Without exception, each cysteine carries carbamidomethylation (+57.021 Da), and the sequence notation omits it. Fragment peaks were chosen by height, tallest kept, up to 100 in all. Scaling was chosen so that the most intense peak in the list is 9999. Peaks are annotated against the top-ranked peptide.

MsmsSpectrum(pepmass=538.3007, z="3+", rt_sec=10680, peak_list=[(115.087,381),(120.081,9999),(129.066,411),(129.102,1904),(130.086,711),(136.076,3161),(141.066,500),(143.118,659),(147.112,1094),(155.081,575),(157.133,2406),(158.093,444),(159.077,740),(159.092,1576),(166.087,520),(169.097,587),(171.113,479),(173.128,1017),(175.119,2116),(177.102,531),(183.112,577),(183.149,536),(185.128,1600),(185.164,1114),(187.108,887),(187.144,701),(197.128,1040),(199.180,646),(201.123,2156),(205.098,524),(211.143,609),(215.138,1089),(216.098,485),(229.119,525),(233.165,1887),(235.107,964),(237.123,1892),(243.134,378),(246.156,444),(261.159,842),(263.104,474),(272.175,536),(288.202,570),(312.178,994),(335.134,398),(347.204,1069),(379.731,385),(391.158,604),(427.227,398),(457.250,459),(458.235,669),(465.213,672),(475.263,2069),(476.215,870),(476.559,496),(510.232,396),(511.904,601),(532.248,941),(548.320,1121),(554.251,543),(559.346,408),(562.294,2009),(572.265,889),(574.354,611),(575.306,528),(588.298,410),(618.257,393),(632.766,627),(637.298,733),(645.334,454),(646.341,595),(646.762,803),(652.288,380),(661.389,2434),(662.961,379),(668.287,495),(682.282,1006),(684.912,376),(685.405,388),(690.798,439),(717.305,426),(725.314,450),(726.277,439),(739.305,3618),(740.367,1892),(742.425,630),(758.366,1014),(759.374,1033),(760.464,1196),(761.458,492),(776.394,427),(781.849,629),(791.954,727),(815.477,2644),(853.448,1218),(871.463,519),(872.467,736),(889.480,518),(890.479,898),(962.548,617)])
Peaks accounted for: y1 = 147.112, y6 = 574.354, y7 = 661.389, y8 = 760.464, b5 = 572.265, b7 = 740.367, b8 = 853.448, y1-18 = 129.102, y1-17 = 130.086, y2-17 = 201.123, y4-17^2+ = 187.108, b5-18 = 554.251, b6-17 = 652.288
Peptide candidates: {"QQSLDPALVSALATAK": "probable"}
Mods: none; Elemental formula: C70H121N19O24; Explained intensity: 16%; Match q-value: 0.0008; Measured neutral mass: 1611.880 Da

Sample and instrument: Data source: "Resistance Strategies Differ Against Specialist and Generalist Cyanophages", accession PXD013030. Experimental condition: organism: Synechococcus; treatment: cyanophage infection. The proteins were cleaved with trypsin. For these measurements the instrument was Q Exactive and fragmentation was done by HCD.